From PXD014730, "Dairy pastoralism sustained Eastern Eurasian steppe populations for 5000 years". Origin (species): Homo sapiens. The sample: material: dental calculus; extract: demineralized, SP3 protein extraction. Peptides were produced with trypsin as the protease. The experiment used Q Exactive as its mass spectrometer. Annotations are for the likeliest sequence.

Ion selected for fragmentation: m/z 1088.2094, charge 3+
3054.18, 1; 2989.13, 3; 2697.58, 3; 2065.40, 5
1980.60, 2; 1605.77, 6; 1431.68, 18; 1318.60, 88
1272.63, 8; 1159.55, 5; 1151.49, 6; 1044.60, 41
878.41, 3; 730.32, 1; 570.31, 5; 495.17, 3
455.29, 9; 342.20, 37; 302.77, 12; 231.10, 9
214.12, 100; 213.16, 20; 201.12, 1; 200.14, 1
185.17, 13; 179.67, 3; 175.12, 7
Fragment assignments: 878.41 -> y8+, 1318.60 -> y12+, 1431.68 -> y13+, 213.16 -> b2+, 342.20 -> b3+, 455.29 -> b4+, 1159.55 -> b10+, 1272.63 -> b11+, 1605.77 -> b14+, 201.12 -> y4-NH3++, 185.17 -> a2+
Leading candidate: VLELPYQ(+0.98)GEELSM(+15.99)VILLPDDIEDESTGLK
Estimated probability: 80%
Competing matches: none close
Neutral mass: 3261.606 Da